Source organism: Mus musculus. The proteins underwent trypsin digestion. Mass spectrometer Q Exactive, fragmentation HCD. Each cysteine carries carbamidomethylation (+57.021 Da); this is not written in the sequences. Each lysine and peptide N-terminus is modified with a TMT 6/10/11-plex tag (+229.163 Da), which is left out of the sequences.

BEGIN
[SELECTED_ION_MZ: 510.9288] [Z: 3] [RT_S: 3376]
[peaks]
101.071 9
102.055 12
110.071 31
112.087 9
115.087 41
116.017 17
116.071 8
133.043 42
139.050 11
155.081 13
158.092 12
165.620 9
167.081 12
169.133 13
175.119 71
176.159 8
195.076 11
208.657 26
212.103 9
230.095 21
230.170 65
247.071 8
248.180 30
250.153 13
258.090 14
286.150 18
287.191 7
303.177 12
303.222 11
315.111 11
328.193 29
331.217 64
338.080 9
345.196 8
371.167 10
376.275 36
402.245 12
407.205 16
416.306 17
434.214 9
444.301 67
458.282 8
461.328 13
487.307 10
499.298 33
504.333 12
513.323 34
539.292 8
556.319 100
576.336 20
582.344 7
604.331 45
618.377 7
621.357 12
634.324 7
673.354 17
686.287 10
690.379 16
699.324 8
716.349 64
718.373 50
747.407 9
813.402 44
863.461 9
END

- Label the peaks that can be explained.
  y1 +R 175.119
y2 +Q 303.177
y3 +V 402.245
y4 +P 499.298
y4²⁺ 250.153
y5 +G 556.319
y6 +C 716.349
y7 +P 813.402
y7²⁺ 407.205
b1 +T 331.217
b2 +I 444.301
b3 +C 604.331
b4 +N 718.373
y1-NH3 158.092
y2-NH3 286.150
y5-NH3 539.292
y6-NH3 699.324
a1 303.222
a2 416.306
a3 576.336
a4 690.379
internal-GP 155.081
internal-NP 212.103
internal-PC-CO 230.095
internal-PC 258.090
internal-PCG 315.111
immonium Q 101.071
immonium R-NH3 112.087
immonium C(cam) 133.043
tag ion 230.170

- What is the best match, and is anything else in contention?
  TICNPCGPVQR, confident, 99%